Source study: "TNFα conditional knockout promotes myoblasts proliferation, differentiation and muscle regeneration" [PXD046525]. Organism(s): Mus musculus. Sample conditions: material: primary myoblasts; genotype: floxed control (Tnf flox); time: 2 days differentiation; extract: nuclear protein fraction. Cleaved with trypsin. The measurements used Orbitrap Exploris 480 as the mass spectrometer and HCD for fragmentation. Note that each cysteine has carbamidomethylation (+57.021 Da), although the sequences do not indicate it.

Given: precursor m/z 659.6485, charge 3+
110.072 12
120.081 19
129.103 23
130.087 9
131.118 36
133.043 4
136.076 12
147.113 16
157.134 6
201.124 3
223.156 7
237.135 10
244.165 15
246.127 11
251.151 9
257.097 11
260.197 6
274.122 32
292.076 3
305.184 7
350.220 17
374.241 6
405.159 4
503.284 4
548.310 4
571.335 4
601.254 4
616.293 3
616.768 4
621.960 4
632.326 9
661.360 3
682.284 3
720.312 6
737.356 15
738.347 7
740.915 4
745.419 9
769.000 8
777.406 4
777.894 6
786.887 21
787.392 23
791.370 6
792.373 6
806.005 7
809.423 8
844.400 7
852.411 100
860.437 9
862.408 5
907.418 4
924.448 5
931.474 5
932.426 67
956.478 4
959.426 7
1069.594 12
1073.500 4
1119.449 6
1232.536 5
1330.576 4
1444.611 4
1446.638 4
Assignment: LCMVRPCEADLEENIK (high, 99%)
Molecular formula: C81H137N23O28S3
Theoretical neutral mass: 1975.9166 Da
Precursor mass error: +3.6 ppm
Intensity explained: 53%
Residues the ladder does not order: R5-E8
Interpreted peaks:
m/z 129.103: y1-18
m/z 130.087: y1-17
m/z 133.043: immonium C(cam)
m/z 147.113: y1
m/z 246.127: a2
m/z 260.197: y2
m/z 274.122: b2
m/z 374.241: y3
m/z 405.159: b3
m/z 503.284: y4
m/z 616.768: b10(2+)
m/z 632.326: y5
m/z 737.356: y12(2+)
m/z 786.887: y13(2+)
m/z 787.392: y13(2+)+i
m/z 852.411: y14(2+)
m/z 860.437: y7
m/z 931.474: y8
m/z 932.426: y15(2+)
m/z 1232.536: b10